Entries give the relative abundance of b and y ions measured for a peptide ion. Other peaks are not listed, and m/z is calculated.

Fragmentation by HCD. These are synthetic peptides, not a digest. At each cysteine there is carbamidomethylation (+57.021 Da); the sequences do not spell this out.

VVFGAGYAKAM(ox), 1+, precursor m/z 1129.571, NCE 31
166.053: 1200 y1
199.144: 1300 b2
237.090: 1801 y2
365.185: 9199 y3
403.234: 1100 b4
436.222: 6699 y4
474.271: 1500 b5
531.293: 4600 b6
599.286: 2600 y5
656.307: 3201 y6
694.356: 4800 b7
727.344: 900 y7
765.393: 4299 b8
784.366: 2700 y8
893.488: 1700 b9
931.434: 3999 y9
964.525: 10000 b10

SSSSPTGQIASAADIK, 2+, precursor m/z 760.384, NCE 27
147.113: 700 y1
175.071: 900 b2
260.197: 2100 y2
262.103: 300 b3
349.135: 1000 b4
375.224: 600 y3
446.188: 100 b5
446.261: 500 y4
517.298: 500 y5
547.236: 400 b6
586.320: 10000 y12^2
604.330: 1500 y6
629.836: 2600 y13^2
673.352: 500 y14^2
675.367: 2800 y7
716.868: 100 y15^2
732.316: 400 b8
788.451: 2100 y8
845.400: 500 b9
916.510: 700 y9
973.531: 2000 y10
1003.469: 200 b11
1074.579: 1300 y11
1145.543: 200 b13
1171.632: 7300 y12
1258.664: 500 y13
1260.570: 700 b14
1345.696: 400 y14
1373.654: 200 b15

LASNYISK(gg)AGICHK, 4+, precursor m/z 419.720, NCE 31
147.113: 1100 y1
185.128: 2400 b2
229.120: 300 y6^3
272.160: 400 b3
284.172: 1899 y2
307.658: 200 y5^2
338.843: 100 y8^3
343.176: 500 y6^2
386.203: 1801 b4
444.202: 2800 y3
464.245: 1600 y7^2
507.761: 10000 y8^2
549.267: 2800 b5
557.286: 700 y4
564.303: 2100 y9^2
614.308: 4900 y5
645.835: 900 y10^2
685.345: 8799 y6
702.856: 400 y11^2
746.372: 300 y12^2
927.483: 400 y7
1014.515: 1200 y8
1127.599: 200 y9

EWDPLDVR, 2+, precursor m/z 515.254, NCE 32
175.119: 600 y1
274.187: 5098 y2
300.179: 4399 y5^2
316.129: 200 b2
357.693: 300 y6^2
389.214: 1600 y3
502.298: 1300 y4
599.351: 10000 y5
714.378: 3601 y6

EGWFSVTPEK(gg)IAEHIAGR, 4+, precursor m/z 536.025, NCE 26
175.119: 100 y1
187.071: 100 b2
232.140: 200 y2
277.164: 200 y5^2
303.178: 400 y3
370.212: 200 y9^3
373.151: 300 b3
377.204: 300 y7^2
413.226: 200 y10^3
416.262: 400 y4
433.746: 500 y8^2
445.577: 9199 y11^3
479.260: 5801 y12^3
512.283: 700 y13^3
520.219: 100 b4
541.293: 3601 y14^3
553.320: 300 y5
554.815: 700 y9^2
590.316: 3101 y15^3
607.251: 100 b5
619.336: 400 y10^2
652.343: 300 y16^3
667.862: 10000 y11^2
682.363: 200 y6
706.320: 200 b6
718.386: 4199 y12^2
753.400: 200 y7
767.920: 800 y13^2
811.436: 800 y14^2
866.484: 200 y8
884.971: 200 y15^2

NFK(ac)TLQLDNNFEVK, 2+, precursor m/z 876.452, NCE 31
147.113: 1400 y1
246.181: 1899 y2
262.119: 1899 b2
375.224: 1100 y3
432.224: 10000 b3
522.292: 1400 y4
533.272: 1899 b4
636.335: 1200 y5
646.356: 400 b5
745.896: 300 y12^2
750.378: 3301 y6
774.414: 400 b6
865.405: 4700 y7
887.499: 300 b7
978.489: 6099 y8
1106.548: 4800 y9
1219.632: 5400 y10
1320.679: 7300 y11
1490.785: 1500 y12

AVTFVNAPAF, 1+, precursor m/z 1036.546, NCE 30
166.086: 100 y1
171.113: 1000 b2
237.123: 700 y2
272.160: 3301 b3
334.176: 10000 y3
405.213: 2200 y4
419.229: 4399 b4
518.297: 1801 b5
519.256: 300 y5
632.340: 1300 b6
703.377: 5098 b7
800.430: 100 b8

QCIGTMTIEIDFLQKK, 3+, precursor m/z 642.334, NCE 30
147.113: 1801 y1
275.208: 1400 y2
289.096: 1500 b2
332.213: 1100 y5^2
389.727: 600 y6^2
402.181: 600 b3
403.266: 1100 y3
446.269: 1200 y7^2
510.790: 1000 y8^2
516.350: 1000 y4
560.250: 600 b5
567.332: 800 y9^2
617.856: 1801 y10^2
663.419: 2900 y5
683.376: 2500 y11^2
691.290: 700 b6
733.900: 1200 y12^2
762.411: 10000 y13^2
778.446: 5200 y6
792.338: 900 b7
818.953: 3701 y14^2
889.944: 200 b15^2
891.530: 4600 y7
898.968: 500 y15^2
1020.572: 6099 y8
1133.656: 2200 y9
1234.704: 1600 y10

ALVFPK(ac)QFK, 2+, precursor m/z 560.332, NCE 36
147.113: 2300 y1
185.128: 6802 b2
284.197: 7798 b3
345.203: 2700 y5^2
418.737: 900 y6^2
422.240: 1000 y3
431.265: 1200 b4
592.345: 1200 y4
689.398: 10000 y5
836.466: 6299 y6
935.535: 1100 y7

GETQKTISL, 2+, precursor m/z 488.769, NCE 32
132.102: 6099 y1
187.071: 4399 b2
219.134: 10000 y2
288.119: 700 b3
332.218: 200 y3
395.737: 500 y7^2
416.178: 500 b4
433.266: 100 y4
460.258: 200 y8^2
544.273: 600 b5
561.361: 3201 y5
645.320: 2400 b6
689.419: 1100 y6
758.404: 1200 b7
790.467: 1400 y7
845.436: 800 b8

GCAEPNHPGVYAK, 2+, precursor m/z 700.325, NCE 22
147.113: 400 y1
218.059: 1600 b2
218.150: 800 y2
289.096: 1801 b3
381.213: 900 y3
418.139: 4500 b4
491.759: 1700 y9^2
556.280: 800 y10^2
591.799: 2000 y11^2
634.356: 4199 y6
671.814: 800 y12^2
766.294: 3201 b7
771.415: 300 y7
982.510: 10000 y9
1019.436: 1000 b10
1111.553: 1000 y10
1253.537: 1000 b12

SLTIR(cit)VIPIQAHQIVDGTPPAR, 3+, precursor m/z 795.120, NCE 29
175.119: 100 y1
201.123: 1000 b2
302.171: 1899 b3
415.255: 400 b4
440.262: 900 y4
541.309: 100 y5
595.817: 200 y11^2
598.331: 1200 y6
671.409: 200 b6
695.365: 300 y13^2
713.358: 500 y7
800.434: 10000 y15^2
812.426: 600 y8
856.976: 3899 y16^2
906.510: 3601 y17^2
925.510: 600 y9
985.053: 900 y18^2
1053.569: 500 y10
1190.628: 600 y11
1261.665: 500 y12
1389.723: 100 y13
1599.860: 400 y15